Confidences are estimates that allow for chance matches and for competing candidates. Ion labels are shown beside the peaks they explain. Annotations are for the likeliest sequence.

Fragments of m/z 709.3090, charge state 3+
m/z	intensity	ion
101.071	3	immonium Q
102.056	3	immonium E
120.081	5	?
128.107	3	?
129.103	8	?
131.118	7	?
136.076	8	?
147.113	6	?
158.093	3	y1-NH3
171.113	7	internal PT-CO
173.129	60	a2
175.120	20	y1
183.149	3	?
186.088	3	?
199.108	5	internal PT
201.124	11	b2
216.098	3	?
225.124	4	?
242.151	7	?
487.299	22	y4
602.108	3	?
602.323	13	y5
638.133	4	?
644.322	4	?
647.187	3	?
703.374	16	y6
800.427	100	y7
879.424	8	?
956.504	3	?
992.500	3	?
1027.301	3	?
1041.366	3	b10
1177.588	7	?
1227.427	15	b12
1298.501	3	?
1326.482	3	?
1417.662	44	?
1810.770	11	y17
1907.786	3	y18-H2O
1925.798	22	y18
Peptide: SIDGTADDEDEGVPTDQAIR + a sodium ion in place of a proton (+21.982 Da) (site open)
How sure: probable
Source protein: Sister chromatid cohesion protein PDS5 homolog B (PDS5B, Q9NTI5); Protein positions: 628-647; Precursor neutral mass: 2124.905 Da

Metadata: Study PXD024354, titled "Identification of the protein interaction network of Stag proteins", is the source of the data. The sample analysed here came from Homo sapiens. Experimental condition: strain: HCT116 RAD21-mAID-mClover OsTIR1; material: chromatin-bound protein immunoprecipitate. For digestion, trypsin was used. MS instrument: Q Exactive. Fragments with a clear isotope pattern were recalculated as singly charged ions.